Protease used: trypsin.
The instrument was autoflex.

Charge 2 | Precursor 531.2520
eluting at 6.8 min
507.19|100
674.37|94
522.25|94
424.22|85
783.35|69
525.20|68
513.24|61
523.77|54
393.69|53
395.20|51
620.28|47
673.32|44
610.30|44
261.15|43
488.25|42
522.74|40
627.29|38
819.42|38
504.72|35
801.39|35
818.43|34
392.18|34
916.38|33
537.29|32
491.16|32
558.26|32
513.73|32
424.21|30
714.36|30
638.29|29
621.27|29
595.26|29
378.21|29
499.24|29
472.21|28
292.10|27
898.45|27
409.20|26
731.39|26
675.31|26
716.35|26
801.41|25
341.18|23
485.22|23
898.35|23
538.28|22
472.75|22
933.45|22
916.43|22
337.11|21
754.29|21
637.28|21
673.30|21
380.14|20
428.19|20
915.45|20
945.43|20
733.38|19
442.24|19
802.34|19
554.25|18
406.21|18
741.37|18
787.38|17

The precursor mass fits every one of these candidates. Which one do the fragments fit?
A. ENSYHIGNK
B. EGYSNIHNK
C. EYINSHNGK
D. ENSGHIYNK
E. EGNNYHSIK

ENSGHIYNK, option D.

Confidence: near certain
Peak annotations:
261.15  y2
424.22  y3
537.29  y4
674.37  y5
731.39  y6
818.43  y7
525.20  b5
638.29  b6
406.21  y3-H2O
714.36  y6-NH3
801.39  y7-NH3
915.45  y8-NH3
507.19  b5-H2O
620.28  b6-H2O
621.27  b6-NH3
783.35  b7-H2O
898.35  b8-NH3
610.30  a6
522.25  p-H2O++
522.74  p-NH3++
395.20  SGHI internal